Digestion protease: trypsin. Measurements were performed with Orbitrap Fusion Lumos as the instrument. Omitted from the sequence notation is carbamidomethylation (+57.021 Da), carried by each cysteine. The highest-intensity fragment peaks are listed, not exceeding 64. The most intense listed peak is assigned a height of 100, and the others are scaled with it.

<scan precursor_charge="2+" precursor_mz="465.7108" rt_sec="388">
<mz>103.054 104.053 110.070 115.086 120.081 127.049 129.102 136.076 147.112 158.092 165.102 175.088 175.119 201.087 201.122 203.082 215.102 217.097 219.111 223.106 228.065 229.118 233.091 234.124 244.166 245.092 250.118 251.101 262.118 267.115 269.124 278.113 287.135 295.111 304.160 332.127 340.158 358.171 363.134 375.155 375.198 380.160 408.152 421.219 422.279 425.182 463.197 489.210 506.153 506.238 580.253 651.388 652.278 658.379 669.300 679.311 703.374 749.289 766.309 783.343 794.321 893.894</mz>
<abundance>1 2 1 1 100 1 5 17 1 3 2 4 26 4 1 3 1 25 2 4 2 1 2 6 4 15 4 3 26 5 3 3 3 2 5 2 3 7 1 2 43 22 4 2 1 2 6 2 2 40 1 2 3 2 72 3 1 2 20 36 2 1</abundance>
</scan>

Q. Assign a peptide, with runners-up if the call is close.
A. FNYMAER
Probability: 99%

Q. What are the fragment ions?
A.
* 104.053 = M immonium
* 120.081 = F immonium
* 136.076 = Y immonium
* 158.092 = y1-NH3+
* 175.119 = y1+
* 201.087 = internal AE
* 234.124 = a2+
* 245.092 = b2-NH3+
* 250.118 = internal NY-CO
* 262.118 = b2+
* 267.115 = internal YM-CO
* 278.113 = internal NY
* 287.135 = y2-NH3+
* 295.111 = internal YM
* 304.160 = y2+
* 332.127 = internal MAE
* 358.171 = y3-NH3+
* 375.198 = y3+
* 408.152 = b3-NH3+
* 425.182 = b3+
* 489.210 = y4-NH3+
* 506.238 = y4+
* 652.278 = y5-NH3+
* 669.300 = y5+
* 783.343 = y6+

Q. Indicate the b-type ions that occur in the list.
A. b2 and b3.

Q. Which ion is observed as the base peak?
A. The ion F immonium accounts for m/z 120.081: the immonium ion of phenylalanine.